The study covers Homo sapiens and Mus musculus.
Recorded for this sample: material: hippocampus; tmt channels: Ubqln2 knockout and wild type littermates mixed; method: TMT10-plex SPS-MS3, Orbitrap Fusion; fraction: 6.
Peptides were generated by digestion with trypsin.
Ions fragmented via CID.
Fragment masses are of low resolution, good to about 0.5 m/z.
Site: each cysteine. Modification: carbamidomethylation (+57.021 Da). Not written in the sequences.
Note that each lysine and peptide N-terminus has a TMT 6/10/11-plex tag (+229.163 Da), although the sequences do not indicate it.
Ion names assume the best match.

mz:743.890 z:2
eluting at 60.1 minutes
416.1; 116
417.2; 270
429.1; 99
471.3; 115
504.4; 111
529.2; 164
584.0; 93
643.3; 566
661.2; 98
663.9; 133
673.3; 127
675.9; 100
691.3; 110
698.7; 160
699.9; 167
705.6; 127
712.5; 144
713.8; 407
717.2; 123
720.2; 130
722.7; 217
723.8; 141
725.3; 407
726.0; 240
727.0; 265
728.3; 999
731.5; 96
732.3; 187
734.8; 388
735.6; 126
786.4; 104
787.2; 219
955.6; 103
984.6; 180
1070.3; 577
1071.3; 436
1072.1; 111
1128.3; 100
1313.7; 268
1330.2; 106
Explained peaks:
ion	m/z
y3 +LER	417.2
y11	1128.3
b2 +EG	416.1
b3 +L	529.2
b5 +SG	673.3
b6 +N	787.2
b9 +PAD	1070.3
prec-18^2	734.8
Peptide: EGLSGNPADLER
Est. probability: 99%
Alternatives: n/a
Elemental formula: C59[13C]4H104N17[15N]O23; Backbone bonds with an ion: 6 of 11; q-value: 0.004; Neutral mass: 1485.765 Da; Termini: one end was not made by the enzyme